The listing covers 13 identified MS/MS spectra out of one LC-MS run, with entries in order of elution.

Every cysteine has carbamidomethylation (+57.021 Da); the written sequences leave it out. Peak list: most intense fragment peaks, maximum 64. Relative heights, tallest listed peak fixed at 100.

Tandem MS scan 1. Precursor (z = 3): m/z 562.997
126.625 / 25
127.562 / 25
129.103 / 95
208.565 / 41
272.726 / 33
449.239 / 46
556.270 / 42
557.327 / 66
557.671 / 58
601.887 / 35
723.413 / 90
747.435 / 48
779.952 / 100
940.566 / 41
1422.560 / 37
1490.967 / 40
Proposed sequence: KLVLQKDDKGIHHR
P(correct): 0.90
Peak assignments: y3 = 449.239, parent-NH3 3+ = 557.327, y12 2+ = 723.413, y6 = 747.435, y13 2+ = 779.952

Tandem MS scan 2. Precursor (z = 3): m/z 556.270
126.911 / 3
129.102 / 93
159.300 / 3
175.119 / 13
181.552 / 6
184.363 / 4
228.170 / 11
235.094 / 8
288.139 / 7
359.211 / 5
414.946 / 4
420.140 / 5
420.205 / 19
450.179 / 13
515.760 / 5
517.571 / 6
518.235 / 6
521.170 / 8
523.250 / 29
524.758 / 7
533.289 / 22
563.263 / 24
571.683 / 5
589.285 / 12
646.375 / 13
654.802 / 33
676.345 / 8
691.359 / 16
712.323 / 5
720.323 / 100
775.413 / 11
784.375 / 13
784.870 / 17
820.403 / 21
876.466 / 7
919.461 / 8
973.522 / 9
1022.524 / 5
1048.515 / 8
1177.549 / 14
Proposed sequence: VKMMEEVEKLCDR
P(correct): 0.99
Peak assignments: y1 = 175.119, b2 = 228.170, b3 = 359.211, y3 = 450.179, y8-H2O 2+ = 515.760, y12 3+ = 523.250, y8 2+ = 524.758, y4 = 563.263, y9 2+ = 589.285, y10 2+ = 654.802, y5 = 691.359, y11 2+ = 720.323, y12 2+ = 784.375, y12 2+ isotope = 784.870, y6 = 820.403, y7 = 919.461, y8 = 1048.515, y9 = 1177.549

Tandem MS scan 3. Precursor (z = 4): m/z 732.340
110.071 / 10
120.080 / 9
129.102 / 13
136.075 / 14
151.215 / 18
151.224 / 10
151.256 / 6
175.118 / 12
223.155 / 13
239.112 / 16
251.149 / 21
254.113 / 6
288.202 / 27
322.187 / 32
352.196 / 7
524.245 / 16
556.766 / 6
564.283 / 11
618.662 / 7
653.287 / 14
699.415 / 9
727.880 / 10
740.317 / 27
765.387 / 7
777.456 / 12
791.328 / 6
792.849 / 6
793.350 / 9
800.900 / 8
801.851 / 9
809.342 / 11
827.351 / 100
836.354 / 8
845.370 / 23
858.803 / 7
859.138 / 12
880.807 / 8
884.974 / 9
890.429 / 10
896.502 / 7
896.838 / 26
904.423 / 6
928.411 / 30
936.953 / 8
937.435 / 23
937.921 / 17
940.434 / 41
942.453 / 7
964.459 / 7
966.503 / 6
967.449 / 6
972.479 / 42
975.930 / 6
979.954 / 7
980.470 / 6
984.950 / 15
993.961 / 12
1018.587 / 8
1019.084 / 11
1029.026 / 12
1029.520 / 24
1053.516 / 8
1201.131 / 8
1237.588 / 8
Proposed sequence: YKTYHGDVFSTSSESPSIISSESDFR
P(correct): 0.90
Peak assignments: imm H = 110.071, imm F = 120.080, imm Y = 136.075, y1 = 175.118, y4-NH3 2+ = 254.113, y2 = 322.187, y4 = 524.245, y5 = 653.287, y6 = 740.317, b14-H2O 2+ = 792.849, b14-NH3 2+ = 793.350, b14 2+ = 801.851, y7-H2O = 809.342, y7 = 827.351, b15 2+ = 845.370, b17-H2O 2+ = 928.411, y8 = 940.434, b8 = 964.459, b18-H2O 2+ = 984.950, b18 2+ = 993.961, y9 = 1053.516

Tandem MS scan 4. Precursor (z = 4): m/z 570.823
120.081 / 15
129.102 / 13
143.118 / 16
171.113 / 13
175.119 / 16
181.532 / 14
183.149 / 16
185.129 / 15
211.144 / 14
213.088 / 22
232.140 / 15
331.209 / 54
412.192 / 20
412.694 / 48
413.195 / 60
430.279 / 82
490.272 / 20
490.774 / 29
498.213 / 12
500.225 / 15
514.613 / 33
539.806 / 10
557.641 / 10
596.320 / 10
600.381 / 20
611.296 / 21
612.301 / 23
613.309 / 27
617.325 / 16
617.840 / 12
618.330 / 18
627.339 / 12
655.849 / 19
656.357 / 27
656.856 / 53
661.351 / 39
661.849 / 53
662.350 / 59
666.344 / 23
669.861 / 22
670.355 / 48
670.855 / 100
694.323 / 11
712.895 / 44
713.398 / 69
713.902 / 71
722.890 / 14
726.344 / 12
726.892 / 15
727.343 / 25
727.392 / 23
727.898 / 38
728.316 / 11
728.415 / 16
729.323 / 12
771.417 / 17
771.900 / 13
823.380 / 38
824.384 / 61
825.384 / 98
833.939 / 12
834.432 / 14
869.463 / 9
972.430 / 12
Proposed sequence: IALKSGYGKYLGINSDGLVVGR
P(correct): 0.90
Peak assignments: y1 = 175.119, b2 = 185.129, y2 = 232.140, y3 = 331.209, y4 = 430.279, y6 = 600.381, b12-NH3 2+ = 617.840, b17 2+ = 869.463

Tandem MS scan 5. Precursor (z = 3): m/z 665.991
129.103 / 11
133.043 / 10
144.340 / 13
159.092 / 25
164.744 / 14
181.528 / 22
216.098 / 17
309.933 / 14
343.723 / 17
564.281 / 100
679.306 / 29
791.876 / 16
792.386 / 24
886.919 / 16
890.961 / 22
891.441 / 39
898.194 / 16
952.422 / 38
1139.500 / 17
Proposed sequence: SQSIGKGSLWCIDPEYR
P(correct): 0.90
Peak assignments: imm C(cam) = 133.043, imm W = 159.092, b2 = 216.098, y4 = 564.281, y5 = 679.306, y6 = 792.386, y7 = 952.422

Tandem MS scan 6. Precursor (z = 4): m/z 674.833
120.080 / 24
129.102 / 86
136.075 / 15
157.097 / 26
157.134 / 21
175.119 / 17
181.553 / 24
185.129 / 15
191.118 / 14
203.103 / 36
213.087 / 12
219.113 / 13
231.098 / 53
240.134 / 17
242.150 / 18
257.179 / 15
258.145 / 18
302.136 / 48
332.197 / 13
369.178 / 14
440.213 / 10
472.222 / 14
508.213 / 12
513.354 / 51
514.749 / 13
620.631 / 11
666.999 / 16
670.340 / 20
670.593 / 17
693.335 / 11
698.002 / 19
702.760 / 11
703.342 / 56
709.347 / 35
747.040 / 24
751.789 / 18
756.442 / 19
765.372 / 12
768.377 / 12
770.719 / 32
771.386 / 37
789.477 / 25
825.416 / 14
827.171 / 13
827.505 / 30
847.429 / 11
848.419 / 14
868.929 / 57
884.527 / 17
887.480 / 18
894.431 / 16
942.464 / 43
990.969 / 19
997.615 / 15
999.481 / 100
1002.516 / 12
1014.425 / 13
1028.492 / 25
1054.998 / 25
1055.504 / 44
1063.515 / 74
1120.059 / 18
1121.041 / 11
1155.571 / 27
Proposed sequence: GVTEAIQNFSFRSQEDMNEPLKR
P(correct): 0.99
Peak assignments: imm F = 120.080, a2 = 129.102, b2 = 157.097, AI-CO internal = 157.134, y1 = 175.119, AI internal = 185.129, TE-CO internal = 203.103, TE-H2O internal = 213.087, TE internal = 231.098, b3-H2O = 240.134, IQ internal = 242.150, y4 2+ = 257.179, b3 = 258.145, TEA internal = 302.136, b4-H2O = 369.178, b5-H2O = 440.213, y4 = 513.354, parent-H2O 4+ = 670.340, parent-H2O 4+ isotope = 670.593, y17 3+ = 709.347, y18 3+ = 747.040, y6 = 756.442, y19 3+ = 770.719, y13 2+ = 825.416, y21 3+ = 847.429, y14 2+ = 868.929, y7 = 887.480, y15 2+ = 942.464, y16-NH3 2+ = 990.969, y16 2+ = 999.481, y8 = 1002.516, y17-NH3 2+ = 1054.998, y17-NH3 2+ isotope = 1055.504, y17 2+ = 1063.515, y18 2+ = 1120.059, y19 2+ = 1155.571

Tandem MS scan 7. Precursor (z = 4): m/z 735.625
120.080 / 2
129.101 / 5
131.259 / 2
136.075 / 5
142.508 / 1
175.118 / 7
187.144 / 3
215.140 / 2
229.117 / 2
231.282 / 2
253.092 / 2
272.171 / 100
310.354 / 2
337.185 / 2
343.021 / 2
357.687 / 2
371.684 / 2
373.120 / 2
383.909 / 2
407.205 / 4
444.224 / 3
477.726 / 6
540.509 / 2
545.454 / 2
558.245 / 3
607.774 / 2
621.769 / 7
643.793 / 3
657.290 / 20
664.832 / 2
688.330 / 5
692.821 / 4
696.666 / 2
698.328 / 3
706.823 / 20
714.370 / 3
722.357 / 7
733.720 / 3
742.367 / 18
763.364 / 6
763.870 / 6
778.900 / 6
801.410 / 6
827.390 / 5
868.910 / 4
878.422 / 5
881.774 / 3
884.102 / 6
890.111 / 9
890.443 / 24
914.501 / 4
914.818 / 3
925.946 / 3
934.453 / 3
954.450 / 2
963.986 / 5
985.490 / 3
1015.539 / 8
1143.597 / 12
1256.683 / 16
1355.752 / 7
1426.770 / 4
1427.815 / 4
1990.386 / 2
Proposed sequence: SYRPTHPDCQAVLQTLLSRTDLDPR
P(correct): 0.90
Peak assignments: imm Y = 136.075, y1 = 175.118, TL-CO internal = 187.144, TL internal = 215.140, DL internal = 229.117, y2 = 272.171, b6 2+ = 371.684, PDC internal = 373.120, b3 = 407.205, b8 2+ = 477.726, b10 2+ = 621.769, b11 2+ = 657.290, b12 2+ = 706.823, a6 = 714.370, b6 = 742.367, b13 2+ = 763.364, b13 2+ isotope = 763.870, b14 2+ = 827.390, b15-H2O 2+ = 868.910, b23 3+ = 890.111, b23 3+ isotope = 890.443, b16-NH3 2+ = 925.946, b16 2+ = 934.453, b8 = 954.450

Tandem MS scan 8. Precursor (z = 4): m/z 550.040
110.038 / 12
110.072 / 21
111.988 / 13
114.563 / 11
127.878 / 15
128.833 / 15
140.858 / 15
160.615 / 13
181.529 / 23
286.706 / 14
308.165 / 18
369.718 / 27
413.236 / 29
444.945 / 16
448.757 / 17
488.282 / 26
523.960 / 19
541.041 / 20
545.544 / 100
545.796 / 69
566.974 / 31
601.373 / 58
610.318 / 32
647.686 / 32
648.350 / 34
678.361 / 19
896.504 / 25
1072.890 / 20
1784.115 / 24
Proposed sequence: QQLEERFADLAASHLEAIR
P(correct): 0.90
Peak assignments: imm H = 110.072, y6 2+ = 369.718, y7 2+ = 413.236, y8 2+ = 448.757, y4 = 488.282, y14 3+ = 523.960, parent-H2O 4+ = 545.544, parent-NH3 4+ = 545.796, y15 3+ = 566.974, y5 = 601.373, y17 3+ = 647.686, y8 = 896.504

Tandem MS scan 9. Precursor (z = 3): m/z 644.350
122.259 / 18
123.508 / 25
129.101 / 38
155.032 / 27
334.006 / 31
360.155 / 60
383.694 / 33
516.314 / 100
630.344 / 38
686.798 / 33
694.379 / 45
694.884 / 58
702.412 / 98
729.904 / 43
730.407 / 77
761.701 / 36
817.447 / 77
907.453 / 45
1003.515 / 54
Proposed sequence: (-17.03)-QFTLAKKQWDSVVLER
P(correct): 0.99
Peak assignments: b3 = 360.155, y4 = 516.314, y10 2+ = 630.344, y11 2+ = 694.379, y11 2+ isotope = 694.884, y6 = 702.412, y12 2+ = 729.904, y7 = 817.447, y8 = 1003.515

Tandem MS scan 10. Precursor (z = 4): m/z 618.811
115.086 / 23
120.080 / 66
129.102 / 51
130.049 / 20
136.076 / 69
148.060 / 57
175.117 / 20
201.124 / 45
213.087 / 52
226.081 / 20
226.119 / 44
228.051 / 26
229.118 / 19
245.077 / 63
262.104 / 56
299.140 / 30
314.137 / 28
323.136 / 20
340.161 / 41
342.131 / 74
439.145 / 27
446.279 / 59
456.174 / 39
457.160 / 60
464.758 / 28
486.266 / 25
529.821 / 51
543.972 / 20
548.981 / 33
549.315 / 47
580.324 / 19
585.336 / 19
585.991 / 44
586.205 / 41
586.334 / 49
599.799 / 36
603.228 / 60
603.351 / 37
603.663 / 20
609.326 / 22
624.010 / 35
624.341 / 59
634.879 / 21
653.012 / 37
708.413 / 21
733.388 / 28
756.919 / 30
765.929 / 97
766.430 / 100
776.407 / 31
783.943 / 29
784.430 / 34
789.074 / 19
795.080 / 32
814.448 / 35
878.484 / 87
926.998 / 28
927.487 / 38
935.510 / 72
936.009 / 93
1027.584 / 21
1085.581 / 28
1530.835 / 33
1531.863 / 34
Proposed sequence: KGLFPFTHVKIFDPQNPDENE
P(correct): 0.99
Peak assignments: imm F = 120.080, y1-H2O = 130.049, y1 = 148.060, y2-NH3 = 245.077, y2 = 262.104, PQN internal = 340.161, PDE internal = 342.131, b4 = 446.279, NPDE internal = 456.174, b8 2+ = 464.758, b15 3+ = 585.991, y5-NH3 = 586.205, y5 = 603.228, b16 3+ = 624.010, b16 3+ isotope = 624.341, b11 2+ = 634.879, b12 2+ = 708.413, b13-H2O 2+ = 756.919, b13 2+ = 765.929, b13 2+ isotope = 766.430, b14 2+ = 814.448, b15 2+ = 878.484, b16-NH3 2+ = 926.998, b16 2+ = 935.510, b16 2+ isotope = 936.009, b9 = 1027.584, b13 = 1530.835

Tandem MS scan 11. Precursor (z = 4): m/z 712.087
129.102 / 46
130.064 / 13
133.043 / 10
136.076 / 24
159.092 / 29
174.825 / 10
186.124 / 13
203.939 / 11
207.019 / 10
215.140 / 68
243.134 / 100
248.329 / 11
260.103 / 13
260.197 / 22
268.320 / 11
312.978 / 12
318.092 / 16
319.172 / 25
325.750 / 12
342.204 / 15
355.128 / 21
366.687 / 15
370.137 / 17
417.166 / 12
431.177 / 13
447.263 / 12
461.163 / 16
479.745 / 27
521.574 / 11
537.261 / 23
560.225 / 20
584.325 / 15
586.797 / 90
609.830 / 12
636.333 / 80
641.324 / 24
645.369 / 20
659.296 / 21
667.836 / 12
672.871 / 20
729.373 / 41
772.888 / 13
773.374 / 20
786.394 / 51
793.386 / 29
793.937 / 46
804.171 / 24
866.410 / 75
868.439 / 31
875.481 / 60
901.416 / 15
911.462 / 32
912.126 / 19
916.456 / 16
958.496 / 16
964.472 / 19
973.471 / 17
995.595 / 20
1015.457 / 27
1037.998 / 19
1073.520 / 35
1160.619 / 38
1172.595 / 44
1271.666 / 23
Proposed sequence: LEVSDDLENVCNWVVDTCLHKGSR
P(correct): 0.99
Peak assignments: imm C(cam) = 133.043, imm W = 159.092, KG internal = 186.124, a2 = 215.140, b2 = 243.134, SDD internal = 318.092, y3 = 319.172, b3 = 342.204, VSDD internal = 417.166, EVSD internal = 431.177, y4 = 447.263, CNW internal = 461.163, y8 2+ = 479.745, y9 2+ = 537.261, y5 = 584.325, y10 2+ = 586.797, y11 2+ = 636.333, b6 = 659.296, y12 2+ = 729.373, y13 2+ = 786.394, y14 2+ = 866.410, b8 = 901.416, y8 = 958.496, b9 = 1015.457, y9 = 1073.520, y10 = 1172.595, y11 = 1271.666

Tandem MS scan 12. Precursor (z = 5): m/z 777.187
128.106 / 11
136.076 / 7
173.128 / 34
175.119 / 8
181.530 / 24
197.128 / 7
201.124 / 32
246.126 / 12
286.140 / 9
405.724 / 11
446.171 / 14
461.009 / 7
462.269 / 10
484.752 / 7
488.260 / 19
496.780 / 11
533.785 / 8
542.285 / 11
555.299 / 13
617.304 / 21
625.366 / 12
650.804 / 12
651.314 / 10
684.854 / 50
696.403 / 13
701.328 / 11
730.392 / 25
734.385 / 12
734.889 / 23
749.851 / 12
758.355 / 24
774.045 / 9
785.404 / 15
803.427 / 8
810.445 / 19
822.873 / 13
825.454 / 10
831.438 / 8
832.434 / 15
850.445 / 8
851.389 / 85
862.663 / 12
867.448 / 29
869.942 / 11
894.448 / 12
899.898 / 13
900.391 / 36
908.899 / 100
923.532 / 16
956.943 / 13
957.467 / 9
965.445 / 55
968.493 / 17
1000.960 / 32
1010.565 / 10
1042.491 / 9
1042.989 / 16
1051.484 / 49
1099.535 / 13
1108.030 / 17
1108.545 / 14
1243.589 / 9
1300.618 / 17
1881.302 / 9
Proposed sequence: VTPGSKAALANLCIGDVITAIDGENTSNMTHLEAQNR
P(correct): 0.99
Peak assignments: a2 = 173.128, y1 = 175.119, b2 = 201.124, IGD internal = 286.140, CIGD internal = 446.171, y8 2+ = 484.752, y4 = 488.260, b11-H2O 2+ = 496.780, y5 = 617.304, y11 2+ = 650.804, y12 2+ = 701.328, y6 = 730.392, y13-NH3 2+ = 749.851, y13 2+ = 758.355, y14 2+ = 822.873, y15 2+ = 851.389, y7 = 867.448, y16-H2O 2+ = 899.898, y16-NH3 2+ = 900.391, y16 2+ = 908.899, y17 2+ = 965.445, y8 = 968.493, y18 2+ = 1000.960, b11 = 1010.565, y19-H2O 2+ = 1042.491, y19-H2O 2+ isotope = 1042.989, y19 2+ = 1051.484, y9 = 1099.535, y20 2+ = 1108.030, y23 2+ = 1243.589, y11 = 1300.618

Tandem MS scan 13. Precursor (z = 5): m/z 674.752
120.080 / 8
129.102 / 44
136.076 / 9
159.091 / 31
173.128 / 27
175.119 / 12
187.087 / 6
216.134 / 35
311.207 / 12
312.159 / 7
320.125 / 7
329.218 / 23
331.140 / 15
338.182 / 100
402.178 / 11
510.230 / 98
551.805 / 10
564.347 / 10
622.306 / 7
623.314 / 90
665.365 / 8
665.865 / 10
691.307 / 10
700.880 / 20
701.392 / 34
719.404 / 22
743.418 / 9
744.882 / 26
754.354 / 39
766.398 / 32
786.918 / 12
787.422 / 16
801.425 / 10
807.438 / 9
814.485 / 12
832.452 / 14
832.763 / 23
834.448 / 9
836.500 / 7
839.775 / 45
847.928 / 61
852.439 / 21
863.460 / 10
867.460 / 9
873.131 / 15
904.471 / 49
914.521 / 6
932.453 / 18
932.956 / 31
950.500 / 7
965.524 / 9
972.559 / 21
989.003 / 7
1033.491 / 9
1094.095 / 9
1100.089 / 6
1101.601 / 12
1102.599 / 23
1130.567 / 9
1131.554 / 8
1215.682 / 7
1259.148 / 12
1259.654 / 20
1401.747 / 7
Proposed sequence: SGWALNMKELKLLQTIGKGEFGDVMLGDYR
P(correct): 0.90
Peak assignments: imm F = 120.080, imm Y = 136.076, imm W = 159.091, y1 = 175.119, y5 2+ = 312.159, FGD internal = 320.125, b3 = 331.140, y2 = 338.182, b4 = 402.178, y4 = 510.230, y5 = 623.314, y6 = 754.354, b23 3+ = 839.775, b10 = 1130.567
Probable co-eluting peptide: SKIYMADLESALHYILR (3+, m/z 675.03): b2 = 216.134, b3 = 329.218, y4 = 564.347, y8 = 972.559, y9 = 1101.601

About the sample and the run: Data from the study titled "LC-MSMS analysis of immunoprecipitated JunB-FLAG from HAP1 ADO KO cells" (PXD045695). The sample was sourced from Homo sapiens. Recorded for this sample: strain: HAP1; material: cells; genotype: ADO knockout, transfected with JUNB-FLAG plasmid; health: chronic myelogenous leukemia derived cell line; treatment: non-targeting control siRNA; dose: 25 nM siRNA; medium: IMDM; extract: JUNB-FLAG immunoprecipitation (Flag-Trap), Arg-C digest. The fragmentation method was HCD, and the measurements were made on Orbitrap Eclipse.